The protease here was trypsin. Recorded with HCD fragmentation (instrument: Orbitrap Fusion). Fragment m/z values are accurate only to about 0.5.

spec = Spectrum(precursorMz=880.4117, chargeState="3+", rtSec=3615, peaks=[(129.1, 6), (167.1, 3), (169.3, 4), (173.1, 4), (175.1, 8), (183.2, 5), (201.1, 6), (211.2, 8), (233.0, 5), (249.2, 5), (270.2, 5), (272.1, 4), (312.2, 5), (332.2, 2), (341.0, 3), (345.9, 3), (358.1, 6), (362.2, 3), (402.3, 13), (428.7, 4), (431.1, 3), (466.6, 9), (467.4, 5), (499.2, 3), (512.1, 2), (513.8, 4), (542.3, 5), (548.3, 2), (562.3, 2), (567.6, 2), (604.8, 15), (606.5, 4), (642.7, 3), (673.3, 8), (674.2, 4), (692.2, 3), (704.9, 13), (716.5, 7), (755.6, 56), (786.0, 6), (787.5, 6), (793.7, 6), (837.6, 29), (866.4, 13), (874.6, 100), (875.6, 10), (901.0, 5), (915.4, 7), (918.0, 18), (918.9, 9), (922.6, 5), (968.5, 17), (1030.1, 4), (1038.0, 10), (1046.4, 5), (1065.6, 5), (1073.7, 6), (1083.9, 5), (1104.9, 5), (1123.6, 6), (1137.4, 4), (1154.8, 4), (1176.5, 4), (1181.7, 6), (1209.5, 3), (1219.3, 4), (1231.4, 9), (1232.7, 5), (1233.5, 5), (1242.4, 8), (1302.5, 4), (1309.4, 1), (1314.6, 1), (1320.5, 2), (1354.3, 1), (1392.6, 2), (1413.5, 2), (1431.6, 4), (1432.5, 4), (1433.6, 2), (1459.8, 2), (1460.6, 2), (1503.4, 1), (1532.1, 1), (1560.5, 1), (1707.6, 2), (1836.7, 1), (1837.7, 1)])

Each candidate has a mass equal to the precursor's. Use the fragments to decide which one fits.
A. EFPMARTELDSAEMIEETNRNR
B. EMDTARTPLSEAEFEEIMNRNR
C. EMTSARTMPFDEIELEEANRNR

Answer: B
How many b and y ions does each candidate match? 5 for A, 19 for B and 6 for C.

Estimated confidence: 99%
Annotated peaks: 874.6 p-H2O+++, 755.6 y19+++, 837.6 y21+++, 918.0 y15++, 968.5 y16++, 604.8 y9++, 704.9 y11++, 402.3 y6++, 1038.0 y17-NH3++ or y17-H2O++, 466.6 y7++, 1231.4 b11+, 175.1 y1+, 673.3 y5-NH3+, 716.5 b13++, 915.4 y7-NH3+, 358.1 b3-H2O+, 233.0 a2+, 1431.6 b13+, 272.1 y2-NH3+, 1432.5 b13+ isotope, 1302.5 b12+, 345.9 y5++, 1707.6 b15+, 548.3 b5+, 1836.7 b16+, 1837.7 b16+ isotope